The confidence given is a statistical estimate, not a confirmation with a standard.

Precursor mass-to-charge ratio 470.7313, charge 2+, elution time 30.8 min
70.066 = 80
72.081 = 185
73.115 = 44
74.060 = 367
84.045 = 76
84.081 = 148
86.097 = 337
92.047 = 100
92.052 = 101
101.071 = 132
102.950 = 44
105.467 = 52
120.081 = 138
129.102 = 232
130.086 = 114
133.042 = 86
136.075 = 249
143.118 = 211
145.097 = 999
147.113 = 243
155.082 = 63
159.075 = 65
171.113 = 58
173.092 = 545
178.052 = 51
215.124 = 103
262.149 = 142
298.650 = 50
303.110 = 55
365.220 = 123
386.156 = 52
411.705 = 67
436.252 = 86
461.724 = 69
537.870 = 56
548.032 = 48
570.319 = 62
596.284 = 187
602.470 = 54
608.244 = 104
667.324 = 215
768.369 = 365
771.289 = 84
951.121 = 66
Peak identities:
147.113: y1+ +K
365.220: y3+ +FA
436.252: y4+ +A
596.284: y5+ +C(cam)
298.650: y5++
667.324: y6+ +A
768.369: y7+ +T
173.092: b2+ +TA
129.102: y1-H2O+
130.086: y1-NH3+
155.082: b2-H2O+
74.060: a1+
145.097: a2+
461.724: precursor-H2O++
303.110: int. AC(cam)A
84.081: Imm-K-NH3
120.081: Imm-F
133.042: Imm-C(cam)
Leading candidate: TATAC(cam)AFAK
How sure: very high, 99%
Mass error: -0.4 ppm | Matched intensity: 61% | Bonds covered: 6 of 8 | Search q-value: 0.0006 | Observed mass: 939.448 Da

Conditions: Protease for the digest: trypsin. The peptide ions were fragmented by HCD; the mass spectrometer was Q Exactive.